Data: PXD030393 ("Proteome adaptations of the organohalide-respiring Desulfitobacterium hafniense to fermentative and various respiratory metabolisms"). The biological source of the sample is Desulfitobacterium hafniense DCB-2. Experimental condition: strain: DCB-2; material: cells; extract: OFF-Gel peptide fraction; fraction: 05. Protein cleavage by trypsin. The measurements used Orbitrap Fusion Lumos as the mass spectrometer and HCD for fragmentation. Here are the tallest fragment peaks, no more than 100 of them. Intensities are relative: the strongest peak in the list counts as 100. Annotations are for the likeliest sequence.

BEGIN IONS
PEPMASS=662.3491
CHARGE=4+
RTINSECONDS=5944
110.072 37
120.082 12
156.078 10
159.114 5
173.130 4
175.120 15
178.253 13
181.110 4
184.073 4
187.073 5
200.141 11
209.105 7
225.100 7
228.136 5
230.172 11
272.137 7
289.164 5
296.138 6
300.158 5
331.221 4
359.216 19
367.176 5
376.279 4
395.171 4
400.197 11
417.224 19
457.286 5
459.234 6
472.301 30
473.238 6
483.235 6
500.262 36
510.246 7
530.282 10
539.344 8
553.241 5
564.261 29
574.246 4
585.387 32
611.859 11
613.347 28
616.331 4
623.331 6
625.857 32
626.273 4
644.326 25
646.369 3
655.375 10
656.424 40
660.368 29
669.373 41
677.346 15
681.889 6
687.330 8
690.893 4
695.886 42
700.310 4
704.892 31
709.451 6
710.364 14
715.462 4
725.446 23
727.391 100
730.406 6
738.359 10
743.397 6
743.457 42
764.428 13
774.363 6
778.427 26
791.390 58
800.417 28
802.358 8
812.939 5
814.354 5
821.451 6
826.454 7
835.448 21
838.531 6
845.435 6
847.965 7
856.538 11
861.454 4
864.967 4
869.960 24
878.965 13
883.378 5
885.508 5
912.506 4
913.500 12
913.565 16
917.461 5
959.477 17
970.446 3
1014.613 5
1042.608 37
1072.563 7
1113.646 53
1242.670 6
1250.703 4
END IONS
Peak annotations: 110.072 (Imm-H) | 120.082 (Imm-F) | 175.120 (y1) | 181.110 (internal-AH-CO) | 187.073 (internal-GE) | 200.141 (internal-NI-CO) | 209.105 (internal-AH) | 225.100 (internal-HS) | 228.136 (internal-NI) | 230.172 (whole tag) | 272.137 (y2-NH3) | 289.164 (y2) | 296.138 (internal-AHS) | 300.158 (internal-LGE) | 331.221 (a1) | 359.216 (b1) | 367.176 (internal-AHSA) | 395.171 (internal-GEAH) | 400.197 (y3-NH3) | 417.224 (y3) | 472.301 (b2) | 500.262 (y4-CH4SO) | 564.261 (y4) | 585.387 (b3) | 613.347 (y5-CH4SO) | 625.857 (b10^2) | 656.424 (b4) | 660.368 (b11-H2O^2) | 669.373 (b11^2) | 677.346 (y5) | 695.886 (b12-H2O^2) | 704.892 (b12^2) | 715.462 (a5) | 725.446 (b5-H2O) | 727.391 (y6-CH4SO) | 743.457 (b5) | 774.363 (y6-NH3) | 778.427 (b13^2) | 791.390 (y6) | 835.448 (b14^2) | 838.531 (b6-H2O) | 856.538 (b6) | 869.960 (b15-H2O^2) | 878.965 (b15^2) | 913.500 (y8-CH4SO) | 913.565 (b7) | 959.477 (y8-H2O) | 1014.613 (a8) | 1042.608 (b8) | 1113.646 (b9) | 1250.703 (b10)
Top candidate: (+229.16)-ELLASLGEAHSAFNSVNIM(+15.99)QNR, probability 0.99
Modifications: a TMT 6/10/11-plex tag on the N-terminus and oxidation on M19
Chemical formula: C110[13C]4H185N32[15N]O37S
Monoisotopic mass: 2645.3434 Da
Explained intensity: 75%
Backbone bonds with an ion: 21 of 21
From protein: aspartate kinase (Dhaf_3243, B8G1K9)
Position in protein: 136-157
Species: Desulfitobacterium hafniense
Precursor neutral mass: 2645.367 Da
Order not shown by the fragments: none